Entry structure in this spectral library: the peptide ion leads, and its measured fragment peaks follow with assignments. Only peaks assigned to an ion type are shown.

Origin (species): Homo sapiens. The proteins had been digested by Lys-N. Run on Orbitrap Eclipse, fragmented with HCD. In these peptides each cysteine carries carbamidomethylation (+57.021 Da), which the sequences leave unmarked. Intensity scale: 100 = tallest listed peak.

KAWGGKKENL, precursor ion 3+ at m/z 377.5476
132.101   75.5 "y1"
159.092   57.0 "imm(W)"
183.113   41.2 "b2-NH3"
200.139   18.3 "b2"
243.145   15.9 "GGK internal"
371.872   100.0 "precursor-NH3+++"
386.218   15.0 "b3"
426.221   26.4 "b4-NH3"
434.737   37.3 "b8-NH3++"
443.252   41.0 "b8++"
457.739   20.2 "y8-NH3++"
466.251   42.5 "y8++"
491.759   24.8 "b9-NH3++"
493.263   14.1 "y9-NH3++"
501.769   95.8 "y9++"
503.279   31.7 "y4"
727.407   21.2 "y7-H2O"
728.394   26.6 "y7-NH3"
745.418   90.2 "y7"
Certainty: 99%